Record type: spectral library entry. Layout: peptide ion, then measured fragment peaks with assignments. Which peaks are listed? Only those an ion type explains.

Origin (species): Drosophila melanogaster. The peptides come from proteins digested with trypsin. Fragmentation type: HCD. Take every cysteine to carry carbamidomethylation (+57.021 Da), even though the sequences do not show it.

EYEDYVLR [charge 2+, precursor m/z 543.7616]
102.0557[0.45](a1) 136.0763[0.93](imm. Y) 158.0930[0.06](y1-NH3) 175.1197[0.57](y1) 227.0672[0.07](internal-ED-H2O) 245.0780[0.15](internal-ED) 251.1033[0.05](internal-DY-CO) 265.1192[0.76](a2) 271.1775[0.14](y2-NH3) 275.1035[0.33](b2-H2O)
279.0988[0.04](internal-DY) 288.2041[0.66](y2) 293.1139[0.08](b2) 370.2458[0.04](y3-NH3) 378.1668[0.05](internal-DYV) 387.2726[0.53](y3) 404.1465[0.11](b3-H2O) 408.1416[0.08](internal-YED) 519.1743[0.16](b4-H2O) 550.3371[0.92](y4)
647.3515[0.04](y5-H2O) 665.3644[1.00](y5) 776.3972[0.30](y6-H2O) 794.4073[0.86](y6) 957.4715[0.10](y7)
Confidence: 99%

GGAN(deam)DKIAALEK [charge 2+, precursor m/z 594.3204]
102.0558[0.15](imm. E) 129.1030[1.00](y1-H2O) 130.0870[0.51](y1-NH3) 147.1135[0.91](y1) 186.0881[0.34](b3) 256.1663[0.13](internal-IAA) 258.1459[0.37](y2-H2O) 276.1566[0.32](y2) 301.1159[0.21](b4) 389.2418[0.15](y3)
416.1431[0.13](b5) 444.2650[0.21](y8^2) 460.2787[0.14](y4) 501.7800[0.14](y9^2) 531.3168[0.52](y5) 644.4014[0.41](y6) 657.3228[0.14](b7) 728.3637[0.12](b8) 772.4923[0.27](y7) 799.3970[0.30](b9)
887.5214[0.36](y8) 912.4809[0.23](b10) 1002.5490[0.30](y9) 1041.5270[0.13](b11)
Confidence: 99%

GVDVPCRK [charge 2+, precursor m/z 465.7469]
129.1029[0.68](a2) 130.0868[0.04](y1-NH3) 147.1134[0.05](y1) 157.0978[0.30](b2) 187.1085[0.24](internal-VD-CO) 215.1034[0.03](internal-VD) 272.1251[0.59](b3) 280.6533[0.11](y4^2) 330.1876[0.06](y5^2) 463.2455[0.02](y3)
543.2731[0.07](y4-NH3) 560.2997[1.00](y4) 659.3686[0.19](y5) 757.3710[0.02](y6-NH3) 774.3959[0.41](y6)
Confidence: 99%

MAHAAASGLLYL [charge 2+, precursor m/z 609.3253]
110.0721[0.09](imm. H) 136.0764[1.00](imm. Y) 143.1187[0.03](internal-GL-CO) 171.1133[0.03](internal-GL) 295.1666[0.24](y2) 340.1439[0.04](b3) 411.1822[0.05](b4) 482.2199[0.08](b5) 553.2579[0.09](b6) 640.2897[0.04](b7)
679.3024[0.07](b8-H2O) 697.3131[0.12](b8) 782.4026[0.09](a9) 810.3962[0.38](b9) 923.4809[0.16](b10)
Confidence: 99%

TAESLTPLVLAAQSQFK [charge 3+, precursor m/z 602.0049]
101.0718[0.18](imm. Q) 120.0816[0.46](imm. F) 129.1029[0.42](y1-H2O) 145.0980[0.41](a2) 147.1135[0.34](y1) 173.0932[0.40](b2) 294.1826[0.56](y2) 509.2724[0.34](y4) 585.2909[0.28](b6-H2O) 637.3331[0.27](y5)
708.3700[0.86](y6) 779.4094[1.00](y7) 795.4307[0.18](b8-H2O) 813.4373[0.22](b8) 892.4945[0.55](y8) 991.5594[0.22](y9)
Confidence: 99%